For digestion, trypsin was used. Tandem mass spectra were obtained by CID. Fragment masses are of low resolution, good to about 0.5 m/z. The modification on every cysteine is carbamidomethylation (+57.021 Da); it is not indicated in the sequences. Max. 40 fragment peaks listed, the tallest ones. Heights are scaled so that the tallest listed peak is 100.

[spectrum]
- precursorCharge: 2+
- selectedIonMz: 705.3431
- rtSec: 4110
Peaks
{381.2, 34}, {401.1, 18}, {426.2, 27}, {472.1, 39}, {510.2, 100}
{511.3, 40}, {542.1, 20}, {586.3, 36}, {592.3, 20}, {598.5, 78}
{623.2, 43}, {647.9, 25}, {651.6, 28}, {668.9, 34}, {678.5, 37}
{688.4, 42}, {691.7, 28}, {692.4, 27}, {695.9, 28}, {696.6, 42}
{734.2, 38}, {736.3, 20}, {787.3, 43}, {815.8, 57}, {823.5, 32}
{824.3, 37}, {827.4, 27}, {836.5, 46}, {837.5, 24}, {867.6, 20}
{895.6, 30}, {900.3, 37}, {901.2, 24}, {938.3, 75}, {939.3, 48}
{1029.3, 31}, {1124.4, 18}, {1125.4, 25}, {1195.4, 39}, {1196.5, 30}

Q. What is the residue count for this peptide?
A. Its length is 13 residues.

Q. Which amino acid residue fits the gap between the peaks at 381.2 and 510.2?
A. The distance between the peaks is 129.0, which fits the residue mass of glutamate (E), 129.0.

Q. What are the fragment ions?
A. {"381.2": "y3 +SFK", "510.2": "y4 +E", "623.2": "y5 +I", "736.3": "y6 +L", "823.5": "y7 +S", "938.3": "y8 +D", "1124.4": "y10 +DA", "1195.4": "y11 +A", "598.5": "y11^2", "647.9": "y12^2 +V", "401.1": "b4", "472.1": "b5 +A", "787.3": "b8 +DSL", "900.3": "b9 +I", "1029.3": "b10 +E", "696.6": "prec-H2O^2", "511.3": "y4 M+1", "901.2": "b9 M+1", "939.3": "y8 M+1", "1196.5": "y11 M+1"}

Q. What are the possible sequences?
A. DVADADSLIESFK (99%)

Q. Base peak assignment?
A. Assignment for m/z 510.2: y4, i.e. the last 4 residues (ESFK), charge 1+.

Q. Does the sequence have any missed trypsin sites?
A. There are none.